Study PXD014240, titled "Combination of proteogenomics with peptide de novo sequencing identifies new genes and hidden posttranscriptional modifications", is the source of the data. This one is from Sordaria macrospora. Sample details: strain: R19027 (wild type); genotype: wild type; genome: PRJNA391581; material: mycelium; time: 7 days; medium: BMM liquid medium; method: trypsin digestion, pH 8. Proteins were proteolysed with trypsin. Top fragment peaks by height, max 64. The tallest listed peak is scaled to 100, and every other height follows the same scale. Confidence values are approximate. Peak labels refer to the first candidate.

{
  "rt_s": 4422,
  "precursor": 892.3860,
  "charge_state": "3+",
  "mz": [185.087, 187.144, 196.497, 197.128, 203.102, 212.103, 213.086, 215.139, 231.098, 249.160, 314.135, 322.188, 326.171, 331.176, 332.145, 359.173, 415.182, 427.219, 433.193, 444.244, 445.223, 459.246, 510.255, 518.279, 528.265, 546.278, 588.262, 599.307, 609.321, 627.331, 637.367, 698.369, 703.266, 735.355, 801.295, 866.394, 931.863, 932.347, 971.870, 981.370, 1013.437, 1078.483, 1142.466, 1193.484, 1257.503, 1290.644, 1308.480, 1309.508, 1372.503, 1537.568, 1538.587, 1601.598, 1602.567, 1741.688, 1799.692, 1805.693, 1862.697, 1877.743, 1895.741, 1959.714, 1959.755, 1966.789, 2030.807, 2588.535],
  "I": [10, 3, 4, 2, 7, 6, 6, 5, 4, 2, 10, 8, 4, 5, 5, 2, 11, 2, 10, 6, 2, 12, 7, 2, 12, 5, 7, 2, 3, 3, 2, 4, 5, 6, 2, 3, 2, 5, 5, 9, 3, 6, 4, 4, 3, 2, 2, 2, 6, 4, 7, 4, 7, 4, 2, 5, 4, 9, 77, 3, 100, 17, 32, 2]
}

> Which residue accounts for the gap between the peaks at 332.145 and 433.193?
The two peaks differ by 101.048; this matches threonine (T), residue mass 101.048.

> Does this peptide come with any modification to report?
Yes, it carries oxidation on M18.

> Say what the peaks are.
| m/z | ion |
|---|---|
| 187.14 | int TL-CO |
| 197.13 | int TL-H2O |
| 203.10 | b2 |
| 212.10 | int PGG |
| 213.09 | int TE-H2O |
| 215.14 | int TL |
| 231.10 | int TE |
| 314.14 | b3-H2O |
| 322.19 | y2 |
| 332.15 | b3 |
| 359.17 | y5-H2O^2 |
| 415.18 | b4-H2O |
| 433.19 | b4 |
| 459.25 | y3 |
| 518.28 | a5 |
| 528.27 | b5-H2O |
| 546.28 | b5 |
| 627.33 | b6-H2O |
| 698.37 | b7-H2O |
| 735.36 | y5 |
| 801.30 | y13^2 |
| 866.39 | y6 |
| 931.86 | y16^2 |
| 971.87 | y17-NH3^2 |
| 1013.44 | y7 |
| 1078.48 | y8-CH4SO |
| 1142.47 | y8 |
| 1257.50 | y9 |
| 1372.50 | y10 |
| 1601.60 | y13 |
| 1741.69 | y15-CH4SO |
| 1805.69 | y15 |
| 1862.70 | y16 |
| 1959.76 | y17 |
| 1966.79 | y18-CH4SO |
| 2030.81 | y18 |

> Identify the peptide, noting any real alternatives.
TTETLVAPGGFGGDDDEM(+15.99)MFEHFR, probability 0.90 or TTETLVAPGGFGGDDDEMM(+15.99)FEHFR, probability 0.05
Too few site-determining ions to place the modification firmly.

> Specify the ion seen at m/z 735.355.
At m/z 735.355 the ion is y5, which denotes the last 5 residues (FEHFR), charge 1+.

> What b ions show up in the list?
b2, b3, b4 and b5.

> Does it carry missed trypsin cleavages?
None present.

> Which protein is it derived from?
UBX domain-containing protein (SMACR_01455, A0A8S8ZTB5), residues 168 to 191.